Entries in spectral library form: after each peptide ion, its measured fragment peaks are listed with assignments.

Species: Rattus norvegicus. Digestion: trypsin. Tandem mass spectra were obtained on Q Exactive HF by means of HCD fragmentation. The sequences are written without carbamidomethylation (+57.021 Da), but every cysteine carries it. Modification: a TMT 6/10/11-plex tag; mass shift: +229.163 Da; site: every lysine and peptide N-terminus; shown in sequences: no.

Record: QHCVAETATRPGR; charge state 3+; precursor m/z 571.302
• 110.072,387 imm. H
• 133.043,150 imm. C(cam)
• 146.459,112
• 175.119,214 y1
• 178.511,126
• 195.088,152
• 216.741,1000
• 216.769,590
• 230.171,263 tag ion
• 304.302,310
• 314.166,151
• 328.165,298 b3++
• 329.195,232 y3
• 358.229,120 b1
• 379.717,291 y7++
• 473.259,881
• 495.285,151 b2
• 500.787,160
• 507.275,534
• 544.329,332
• 565.625,165 precursor-NH3+++
• 677.837,142 y12++
• 777.882,222
• 778.897,210
• 828.721,155
• 906.257,118
Match probability: 0.99

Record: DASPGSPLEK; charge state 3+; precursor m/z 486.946
• 102.055,115 imm. E
• 110.072,382
• 112.088,94
• 116.071,74
• 120.081,136
• 136.076,116
• 139.087,47
• 158.093,188
• 175.119,932
• 183.150,418
• 201.124,51
• 211.144,177
• 217.364,209
• 217.389,57
• 230.171,813 tag ion
• 247.197,63
• 248.181,321
• 271.177,145
• 273.212,256
• 289.162,90
• 301.208,611
• 329.240,53
• 334.206,48
• 345.200,89 b1
• 358.233,325 y4++
• 376.276,795 y1
• 388.240,58 a2
• 398.213,96
• 412.209,96
• 416.236,129 b2
• 430.287,67
• 445.254,70
• 471.802,54
• 472.307,145
• 475.273,78 a3
• 477.805,216
• 484.273,54
• 485.256,129 b3-H2O
• 503.266,678 b3
• 505.320,1000 y2
• 511.346,111
• 548.305,88
• 598.379,179
• 616.351,115
• 618.403,474 y3
• 633.379,48
• 650.869,65
• 655.379,61
• 657.338,351 b5
• 667.400,159
• 672.405,642
• 684.451,109
• 685.410,442
• 715.462,240 y4
• 716.366,247
• 717.381,99
• 726.363,234 b6-H2O
• 743.443,147
• 744.369,382 b6
• 770.511,95
• 798.485,169
• 799.477,87
• 814.485,251
• 815.481,561
Match probability: 0.99

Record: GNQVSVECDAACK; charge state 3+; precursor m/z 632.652
• 102.056,79 imm. E
• 133.043,237 imm. C(cam)
• 136.076,61
• 159.112,53 VS-CO internal
• 175.120,123
• 187.108,67 VS internal
• 216.597,59
• 216.618,115
• 216.637,150
• 216.657,123
• 230.171,513 tag ion
• 248.180,83
• 268.658,130 y2++
• 272.070,70
• 276.065,163 CD internal
• 292.174,69
• 296.089,69
• 304.303,100
• 314.686,64
• 316.151,61 SVE internal
• 345.199,80
• 347.104,143 CDA internal
• 349.195,230
• 358.203,103
• 376.276,742 y1
• 387.096,116 ECD-H2O internal
• 398.729,150
• 401.237,60 b2
• 405.109,126 ECD internal
• 418.261,66
• 447.314,168
• 503.311,62
• 519.286,55 y2-NH3
• 529.294,478 b3
• 536.307,1000 y2
• 600.364,168 a4
• 600.825,112
• 601.307,985
• 603.407,171
• 604.353,138
• 607.344,704 y3
• 623.848,55
• 624.342,66
• 628.363,532 b4
• 662.304,226
• 678.385,318 y4
• 697.386,298 b5-H2O
• 714.399,61
• 715.396,429 b5
• 790.365,83
• 793.411,276 y5
• 796.453,107 b6-H2O
• 814.466,405 b6
• 815.459,119
• 820.404,95
• 890.465,77
• 920.497,54
• 943.505,356 b7
• 953.435,193 y6
• 1035.542,57
• 1082.475,106 y7
• 1106.575,75
• 1107.573,194
• 1109.578,229
Match probability: 0.99